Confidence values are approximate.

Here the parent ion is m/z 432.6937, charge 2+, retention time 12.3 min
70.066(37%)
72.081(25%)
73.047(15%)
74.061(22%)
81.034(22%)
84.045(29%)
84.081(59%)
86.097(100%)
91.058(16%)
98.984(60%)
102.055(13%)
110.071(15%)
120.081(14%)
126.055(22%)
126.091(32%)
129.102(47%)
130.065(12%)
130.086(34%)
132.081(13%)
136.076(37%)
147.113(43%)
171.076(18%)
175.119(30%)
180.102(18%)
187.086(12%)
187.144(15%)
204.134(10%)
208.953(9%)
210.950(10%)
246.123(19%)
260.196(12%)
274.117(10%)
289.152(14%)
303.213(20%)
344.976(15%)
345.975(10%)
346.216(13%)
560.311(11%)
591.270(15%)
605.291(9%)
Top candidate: none found
Precursor neutral mass: 863.373 Da

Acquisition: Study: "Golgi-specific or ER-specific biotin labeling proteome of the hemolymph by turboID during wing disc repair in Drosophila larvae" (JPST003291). Sample species: Drosophila melanogaster. Experimental condition: material: larval hemolymph; genotype: fat body Mgat2-V5-TurboID (Golgi-targeted); treatment: wing disc ablation. Cleaved with trypsin. Instrument used: Q Exactive. Fragmentation used: HCD.